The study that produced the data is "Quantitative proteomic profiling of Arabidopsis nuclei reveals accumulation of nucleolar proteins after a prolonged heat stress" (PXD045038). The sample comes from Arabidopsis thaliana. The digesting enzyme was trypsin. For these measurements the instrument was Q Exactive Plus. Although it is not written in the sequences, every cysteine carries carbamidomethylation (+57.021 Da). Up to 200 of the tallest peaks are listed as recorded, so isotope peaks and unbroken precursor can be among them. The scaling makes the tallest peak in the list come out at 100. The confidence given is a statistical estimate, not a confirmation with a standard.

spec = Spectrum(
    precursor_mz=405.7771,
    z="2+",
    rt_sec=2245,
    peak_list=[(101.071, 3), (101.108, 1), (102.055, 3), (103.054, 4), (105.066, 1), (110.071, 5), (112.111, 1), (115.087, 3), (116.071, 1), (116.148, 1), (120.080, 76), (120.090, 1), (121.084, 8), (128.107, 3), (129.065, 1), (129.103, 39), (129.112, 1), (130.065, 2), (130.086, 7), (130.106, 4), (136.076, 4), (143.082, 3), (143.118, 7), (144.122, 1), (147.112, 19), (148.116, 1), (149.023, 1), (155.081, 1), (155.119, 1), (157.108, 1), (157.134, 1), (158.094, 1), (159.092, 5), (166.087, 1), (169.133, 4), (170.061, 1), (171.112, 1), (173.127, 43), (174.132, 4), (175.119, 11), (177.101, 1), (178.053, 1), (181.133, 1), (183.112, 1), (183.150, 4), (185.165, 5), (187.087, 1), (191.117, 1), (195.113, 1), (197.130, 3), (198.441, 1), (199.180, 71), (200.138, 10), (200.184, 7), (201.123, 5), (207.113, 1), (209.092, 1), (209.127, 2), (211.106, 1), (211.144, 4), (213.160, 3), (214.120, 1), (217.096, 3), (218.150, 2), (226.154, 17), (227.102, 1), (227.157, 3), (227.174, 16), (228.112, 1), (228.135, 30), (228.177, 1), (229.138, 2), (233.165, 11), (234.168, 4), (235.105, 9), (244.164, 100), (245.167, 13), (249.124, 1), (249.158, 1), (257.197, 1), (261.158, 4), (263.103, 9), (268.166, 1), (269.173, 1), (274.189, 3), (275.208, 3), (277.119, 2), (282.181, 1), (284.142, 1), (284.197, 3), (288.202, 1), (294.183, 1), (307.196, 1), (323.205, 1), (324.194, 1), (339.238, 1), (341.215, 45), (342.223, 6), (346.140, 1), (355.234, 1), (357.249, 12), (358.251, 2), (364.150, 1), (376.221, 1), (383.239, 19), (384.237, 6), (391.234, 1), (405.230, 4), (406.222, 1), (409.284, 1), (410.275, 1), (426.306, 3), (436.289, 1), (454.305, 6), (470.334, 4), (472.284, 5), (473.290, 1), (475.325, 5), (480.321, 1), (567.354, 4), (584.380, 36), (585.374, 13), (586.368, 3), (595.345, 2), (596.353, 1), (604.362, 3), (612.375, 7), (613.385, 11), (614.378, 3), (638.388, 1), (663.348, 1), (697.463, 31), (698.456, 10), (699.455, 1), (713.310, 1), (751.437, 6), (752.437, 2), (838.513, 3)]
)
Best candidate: ILNLLPK, 99%
Modifications: none | Chemical formula: C39H71N9O9 | Theoretical neutral mass: 809.5375 Da | Error: +2.7 ppm | Share of listed intensity explained: 54% | Bonds covered: 6 of 6 | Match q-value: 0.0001 | Order not shown by the fragments: none
Annotation: Imm-K (101.108), y1-H2O (129.103), y1-NH3 (130.086), y1 (147.112), y1+i (148.116), int. LP-CO (183.150), a2 (199.180), int. LN-CO (200.138), a2+i (200.184), int. LP (211.144), y2-H2O (226.154), y2-H2O+i (227.157), b2 (227.174), int. LN (228.135), b2+i (228.177), int. LN+i (229.138), y2 (244.164), y2+i (245.167), b3-H2O (323.205), b3-NH3 (324.194), y3-H2O (339.238), b3 (341.215), y3 (357.249), y3+i (358.251), a4 (426.306), b4-H2O (436.289), b4 (454.305), y4 (470.334), y5-NH3 (567.354), y5 (584.380), y6 (697.463)